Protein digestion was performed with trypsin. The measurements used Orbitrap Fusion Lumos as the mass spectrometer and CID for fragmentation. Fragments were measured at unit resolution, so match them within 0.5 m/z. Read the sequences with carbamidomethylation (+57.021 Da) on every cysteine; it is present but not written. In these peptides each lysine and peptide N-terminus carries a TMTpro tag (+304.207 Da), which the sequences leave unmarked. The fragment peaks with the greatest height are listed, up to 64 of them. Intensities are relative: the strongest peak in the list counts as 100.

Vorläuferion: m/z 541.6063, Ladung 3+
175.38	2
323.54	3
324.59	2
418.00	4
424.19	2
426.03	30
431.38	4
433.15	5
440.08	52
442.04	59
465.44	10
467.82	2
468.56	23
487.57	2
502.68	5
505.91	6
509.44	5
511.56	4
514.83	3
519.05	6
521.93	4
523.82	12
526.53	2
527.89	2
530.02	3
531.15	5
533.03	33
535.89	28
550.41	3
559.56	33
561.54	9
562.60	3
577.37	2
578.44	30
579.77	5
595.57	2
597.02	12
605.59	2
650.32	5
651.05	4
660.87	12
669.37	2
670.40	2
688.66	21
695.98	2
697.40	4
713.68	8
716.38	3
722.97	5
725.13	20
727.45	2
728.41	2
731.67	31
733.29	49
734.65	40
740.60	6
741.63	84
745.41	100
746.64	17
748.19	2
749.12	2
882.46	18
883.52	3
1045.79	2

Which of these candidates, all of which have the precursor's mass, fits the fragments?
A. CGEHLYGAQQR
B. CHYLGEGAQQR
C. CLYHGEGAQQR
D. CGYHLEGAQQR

Answer: C

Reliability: 99%
Annotated peaks: 175.38 -> y1 | 431.38 -> y3 | 440.08 -> b4++ | 442.04 -> y8++ | 465.44 -> b1 | 468.56 -> b5++ | 533.03 -> b6++ | 535.89 -> parent-H2O+++ | 559.56 -> y5 | 561.54 -> b7++ | 578.44 -> b2 | 597.02 -> b8++ | 660.87 -> b9++ | 688.66 -> y6 | 713.68 -> a3 | 725.13 -> b10++ | 741.63 -> b3 | 745.41 -> y7 | 882.46 -> y8 | 883.52 -> y8 iso1 | 1045.79 -> y9